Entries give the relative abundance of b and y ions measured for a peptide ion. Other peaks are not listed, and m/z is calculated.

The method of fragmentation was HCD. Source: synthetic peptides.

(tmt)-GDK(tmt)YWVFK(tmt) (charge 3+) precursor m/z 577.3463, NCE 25
287.192 : 3% <b1>
376.276 : 22% <y1>
380.242 : 23% <b3++>
402.219 : 60% <b2>
461.774 : 33% <b4++>
523.344 : 56% <y2>
554.813 : 88% <b5++>
604.347 : 100% <b6++>
622.413 : 41% <y3>
664.910 : 92% <y6++>
722.424 : 4% <y7++>
808.492 : 17% <y4>
971.555 : 4% <y5>

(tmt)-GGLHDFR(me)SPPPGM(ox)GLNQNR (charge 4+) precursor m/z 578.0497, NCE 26
175.119 : 3% <y1>
266.135 : 5% <y4++>
289.162 : 9% <y2>
297.682 : 7% <b4++>
322.677 : 5% <y5++>
351.188 : 6% <y6++>
355.195 : 6% <b5++>
371.872 : 4% <b8+++>
404.223 : 50% <b9+++>
417.220 : 15% <y3>
424.706 : 18% <y7++>
436.573 : 32% <b10+++>
457.297 : 4% <b3>
468.924 : 2% <b11+++>
487.932 : 55% <b12+++>
501.743 : 2% <y9++>
513.788 : 2% <b7++>
531.263 : 100% <y4>
534.272 : 1% <y14+++>
536.943 : 68% <b13+++>
550.269 : 5% <y10++>
555.951 : 79% <b14+++>
557.304 : 14% <b8++>
593.645 : 9% <b15+++>
598.796 : 4% <y11++>
605.830 : 4% <b9++>
631.659 : 6% <b16+++>
644.347 : 12% <y5>
654.357 : 5% <b10++>
674.346 : 3% <b17+++>
701.369 : 59% <y6>
709.383 : 12% <b5>
712.360 : 2% <b18+++>
731.394 : 87% <b12++>
804.911 : 15% <b13++>
833.422 : 37% <b14++>
848.404 : 7% <y7>
858.418 : 4% <y15++>
889.964 : 4% <b15++>
905.426 : 14% <y8>
1002.479 : 10% <y9>

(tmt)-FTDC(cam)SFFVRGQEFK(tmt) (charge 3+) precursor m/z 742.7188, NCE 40
376.276 : 84% <y1>
377.239 : 42% <b1>
478.286 : 14% <b2>
497.288 : 5% <y6++>
523.344 : 57% <y2>
546.822 : 3% <y7++>
593.313 : 100% <b3>
620.356 : 8% <y8++>
652.387 : 29% <y3>
693.890 : 4% <y9++>
695.345 : 5% <b9++>
737.406 : 7% <y10++>
753.344 : 30% <b4>
780.445 : 15% <y4>
787.885 : 4% <b11++>
817.422 : 47% <y11++>
837.467 : 66% <y5>
840.376 : 65% <b5>
852.406 : 13% <b12++>
874.935 : 12% <y12++>
925.459 : 24% <y13++>
925.940 : 15% <b13++>
987.444 : 66% <b6>
993.568 : 5% <y6>
1134.513 : 29% <b7>
1233.581 : 13% <b8>

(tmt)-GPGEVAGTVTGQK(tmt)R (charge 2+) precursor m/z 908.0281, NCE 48
175.119 : 62% <y1>
287.192 : 82% <b1>
384.244 : 9% <b2>
441.266 : 27% <b3>
532.377 : 11% <y2>
570.308 : 100% <b4>
669.377 : 21% <b5>
717.457 : 8% <y4>
740.414 : 13% <b6>
797.435 : 13% <b7>
818.505 : 6% <y5>
898.483 : 11% <b8>
917.573 : 5% <y6>
1075.642 : 8% <y8>
1146.679 : 8% <y9>
1245.748 : 5% <y10>

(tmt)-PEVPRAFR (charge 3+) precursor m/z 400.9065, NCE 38
175.119 : 33% <y1>
322.187 : 6% <y2>
323.693 : 15% <y5++>
327.223 : 3% <b1>
373.227 : 48% <y6++>
393.224 : 23% <y3>
404.748 : 11% <b5++>
437.748 : 5% <y7++>
440.266 : 2% <b6++>
456.266 : 100% <b2>
555.334 : 15% <b3>
646.378 : 5% <y5>
745.447 : 1% <y6>
874.489 : 1% <y7>

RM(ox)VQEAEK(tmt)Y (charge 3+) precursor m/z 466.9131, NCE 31
182.081 : 35% <y1>
266.139 : 13% <b4++>
304.144 : 11% <b2>
330.660 : 7% <b5++>
403.212 : 44% <b3>
531.271 : 49% <b4>
539.339 : 100% <y2>
609.329 : 43% <b8++>
660.313 : 91% <b5>
668.382 : 85% <y3>
731.350 : 18% <b6>
739.419 : 33% <y4>
860.393 : 7% <b7>
868.461 : 12% <y5>

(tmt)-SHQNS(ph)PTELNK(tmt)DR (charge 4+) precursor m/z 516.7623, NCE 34
175.119 : 19% <y1>
227.634 : 6% <b2++>
291.664 : 21% <b3++>
317.202 : 4% <b1>
335.196 : 3% <y6+++>
348.685 : 18% <b4++>
381.227 : 3% <y4++>
401.229 : 8% <y8+++>
432.184 : 3% <b5++>
437.769 : 17% <y5++>
454.261 : 43% <b2>
502.290 : 11% <y6++>
537.596 : 1% <y11+++>
552.814 : 14% <y7++>
582.320 : 5% <b3>
601.341 : 100% <y8++>
630.643 : 2% <b12+++>
684.840 : 5% <y9++>
696.363 : 5% <b4>
741.861 : 2% <y10++>

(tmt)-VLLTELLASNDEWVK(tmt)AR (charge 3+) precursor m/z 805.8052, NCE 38
175.119 : 26% <y1>
246.156 : 8% <y2>
302.211 : 3% <y3++>
329.239 : 65% <b1>
351.745 : 3% <y4++>
442.323 : 57% <b2>
444.784 : 20% <y5++>
509.306 : 43% <y6++>
555.407 : 41% <b3>
566.819 : 4% <y7++>
603.414 : 11% <y3>
623.841 : 4% <y8++>
656.454 : 28% <b4>
667.357 : 9% <y9++>
702.482 : 11% <y4>
702.875 : 11% <y10++>
759.417 : 7% <y11++>
785.497 : 100% <b5>
815.959 : 9% <y12++>
880.481 : 3% <y13++>
888.562 : 17% <y5>
898.581 : 57% <b6>
931.004 : 8% <y14++>
987.547 : 7% <y15++>
1011.665 : 20% <b7>
1017.604 : 24% <y6>
1044.089 : 7% <y16++>
1082.702 : 9% <b8>
1085.630 : 2% <b15++>
1121.148 : 5% <b16++>
1132.631 : 10% <y7>
1169.734 : 2% <b9>
1246.674 : 12% <y8>
1333.706 : 30% <y9>
1398.804 : 3% <b11>
1404.743 : 35% <y10>
1517.827 : 17% <y11>
1527.847 : 3% <b12>
1630.911 : 7% <y12>
1759.954 : 5% <y13>
1861.002 : 5% <y14>
1974.086 : 2% <y15>

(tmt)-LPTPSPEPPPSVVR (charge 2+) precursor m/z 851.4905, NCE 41
175.119 : 15% <y1>
274.187 : 3% <y2>
343.254 : 57% <b1>
373.256 : 2% <y3>
376.227 : 15% <y7++>
440.307 : 6% <b2>
541.355 : 12% <b3>
557.341 : 7% <y5>
654.393 : 10% <y6>
725.440 : 6% <b5>
751.446 : 100% <y7>
880.489 : 2% <y8>
951.535 : 9% <b7>
977.541 : 11% <y9>
1064.573 : 4% <y10>
1161.626 : 15% <y11>
1262.674 : 2% <y12>
1329.725 : 1% <b11>
1359.727 : 26% <y13>